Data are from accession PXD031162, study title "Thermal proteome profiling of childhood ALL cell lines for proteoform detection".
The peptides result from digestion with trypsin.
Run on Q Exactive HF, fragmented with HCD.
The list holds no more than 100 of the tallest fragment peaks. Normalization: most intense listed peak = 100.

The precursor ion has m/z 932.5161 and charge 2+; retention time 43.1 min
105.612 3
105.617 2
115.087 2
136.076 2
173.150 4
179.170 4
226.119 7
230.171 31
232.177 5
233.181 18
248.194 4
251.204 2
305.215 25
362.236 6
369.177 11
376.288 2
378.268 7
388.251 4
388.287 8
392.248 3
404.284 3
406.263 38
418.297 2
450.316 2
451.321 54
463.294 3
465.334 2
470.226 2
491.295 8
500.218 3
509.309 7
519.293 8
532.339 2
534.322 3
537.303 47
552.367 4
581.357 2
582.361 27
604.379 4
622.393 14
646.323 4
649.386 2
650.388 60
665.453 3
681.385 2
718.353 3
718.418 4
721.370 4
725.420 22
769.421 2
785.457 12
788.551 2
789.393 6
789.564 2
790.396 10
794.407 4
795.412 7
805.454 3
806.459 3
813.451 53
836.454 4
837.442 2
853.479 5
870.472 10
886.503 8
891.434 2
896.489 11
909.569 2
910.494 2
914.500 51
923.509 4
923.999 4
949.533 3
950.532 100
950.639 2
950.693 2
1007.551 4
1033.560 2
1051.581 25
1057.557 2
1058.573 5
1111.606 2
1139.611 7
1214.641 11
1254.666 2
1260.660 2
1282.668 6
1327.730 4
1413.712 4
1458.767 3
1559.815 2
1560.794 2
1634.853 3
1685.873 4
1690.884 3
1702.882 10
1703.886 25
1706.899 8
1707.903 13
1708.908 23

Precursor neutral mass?
With 1.00728 as the proton mass, (m/z − 1.00728) × 2 = 1863.018 Da.

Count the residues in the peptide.
Residues: 10.

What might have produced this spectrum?
* (tmtpro)-TMLYTPQE(me)MK(tmtpro): probable

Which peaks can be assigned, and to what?
950.532: y5; 650.388: b3; 451.321: y1; 813.451: b4; 914.500: b5; 537.303: b2; 406.263: b1; 582.361: y2; 305.215: cleaved tag; 1051.581: y6; 725.420: y3; 622.393: a3; 785.457: a4; 369.177: int PQE(me); 1214.641: y7; 896.489: b5-H2O; 519.293: b2-H2O; 886.503: a5; 226.119: int PQ; 1139.611: b7; 509.309: a2; 378.268: a1; 1282.668: b8; 853.479: y4; 1327.730: y8; 923.999: precursor-NH3++; 923.509: precursor-H2O++; 721.370: y9-NH3++; 1413.712: b9; 836.454: y4-NH3; 1458.767: y9; 500.218: int PQE(me)M; 470.226: int TPQE(me); 136.076: imm(Y); 1033.560: y6-H2O

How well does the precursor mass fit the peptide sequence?
The mass error is +2.4 ppm, as the calculated m/z is 932.5138.

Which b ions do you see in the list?
b1, b2, b3, b4, b5, b7, b8 and b9.

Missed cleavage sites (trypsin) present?
Zero missed sites.